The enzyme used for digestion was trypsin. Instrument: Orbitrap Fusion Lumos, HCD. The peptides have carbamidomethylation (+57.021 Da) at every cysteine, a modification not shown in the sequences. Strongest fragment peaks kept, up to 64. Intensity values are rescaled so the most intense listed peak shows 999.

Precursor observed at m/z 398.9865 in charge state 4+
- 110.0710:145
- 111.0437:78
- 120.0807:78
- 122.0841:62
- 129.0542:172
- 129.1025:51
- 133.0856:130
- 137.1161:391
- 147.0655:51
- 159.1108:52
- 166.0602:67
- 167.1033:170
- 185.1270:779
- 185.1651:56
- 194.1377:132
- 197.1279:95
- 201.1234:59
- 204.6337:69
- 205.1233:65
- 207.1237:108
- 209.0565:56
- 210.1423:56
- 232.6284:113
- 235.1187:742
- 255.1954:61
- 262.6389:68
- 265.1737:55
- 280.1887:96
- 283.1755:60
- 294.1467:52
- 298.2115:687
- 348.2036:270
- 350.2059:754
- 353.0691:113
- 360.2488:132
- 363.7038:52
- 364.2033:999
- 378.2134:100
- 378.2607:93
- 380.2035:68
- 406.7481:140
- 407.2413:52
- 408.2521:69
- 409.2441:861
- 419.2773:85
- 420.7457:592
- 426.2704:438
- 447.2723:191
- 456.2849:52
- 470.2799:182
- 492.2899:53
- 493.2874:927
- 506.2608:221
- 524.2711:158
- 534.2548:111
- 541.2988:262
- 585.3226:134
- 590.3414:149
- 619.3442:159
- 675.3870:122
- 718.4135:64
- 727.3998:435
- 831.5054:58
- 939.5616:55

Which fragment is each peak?
185.1270 y1, 298.2115 y2, 426.2704 y3, 541.2988 y4, 265.1737 b3, 378.2607 b4, 493.2874 b5, 590.3414 b6, 727.3998 b7, 364.2033 b7++, 420.7457 b8++, 939.5616 b9, 470.2799 b9++, 409.2441 y3-NH3, 205.1233 y3-NH3++, 524.2711 y4-NH3, 262.6389 y4-NH3++, 360.2488 b4-H2O, 194.1377 internal GK(+8), 207.1237 internal PH-CO, 235.1187 internal PH, 348.2036 internal PHL, 447.2723 internal PHLV, 675.3870 internal PHLVLD, 110.0710 Imm-H

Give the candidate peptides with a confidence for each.
AGK(+8)LDPHLVLDQLR(+10)
Match confidence: 0.99